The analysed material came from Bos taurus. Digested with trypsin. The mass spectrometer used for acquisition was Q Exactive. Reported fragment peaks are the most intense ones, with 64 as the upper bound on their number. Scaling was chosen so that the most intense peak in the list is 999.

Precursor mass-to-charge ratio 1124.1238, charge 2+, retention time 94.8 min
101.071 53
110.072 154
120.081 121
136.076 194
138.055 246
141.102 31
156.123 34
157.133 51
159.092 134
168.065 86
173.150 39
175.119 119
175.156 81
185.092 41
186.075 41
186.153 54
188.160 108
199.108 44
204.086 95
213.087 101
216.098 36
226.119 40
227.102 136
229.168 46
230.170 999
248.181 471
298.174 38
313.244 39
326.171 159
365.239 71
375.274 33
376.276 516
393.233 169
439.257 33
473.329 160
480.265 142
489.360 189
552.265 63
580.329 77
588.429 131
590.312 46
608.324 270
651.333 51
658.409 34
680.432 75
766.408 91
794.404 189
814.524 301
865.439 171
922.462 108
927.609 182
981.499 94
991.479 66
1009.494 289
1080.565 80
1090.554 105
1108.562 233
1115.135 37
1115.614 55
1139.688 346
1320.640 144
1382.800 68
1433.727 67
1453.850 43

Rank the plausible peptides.
1) (tmt)-YSQWAGSVPDLPEVIK(tmt): almost certain, 99%

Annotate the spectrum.
mz,ion
101.071,imm. Q
136.076,imm. Y
159.092,imm. W
185.092,int. PD-CO
199.108,int. PE-CO
213.087,int. PD
216.098,int. SQ
227.102,int. PE
230.170,tag ion
326.171,int. PDL
365.239,a1
376.276,y1
393.233,b1
439.257,int. LPEV
480.265,b2
489.360,y2
552.265,int. PDLPE
580.329,a3
588.429,y3
590.312,b3-H2O
608.324,b3
651.333,int. PDLPEV
766.408,a4
794.404,b4
814.524,y5
865.439,b5
922.462,b6
927.609,y6
981.499,a7
991.479,b7-H2O
1009.494,b7
1080.565,a8
1090.554,b8-H2O
1108.562,b8
1115.614,prec-NH3++
1139.688,y8
1320.640,b10
1382.800,y11
1433.727,b11
1453.850,y12

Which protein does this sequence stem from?
Complement component C7 (C7, Q29RQ1), residues 403 to 418.

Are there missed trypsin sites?
There are none.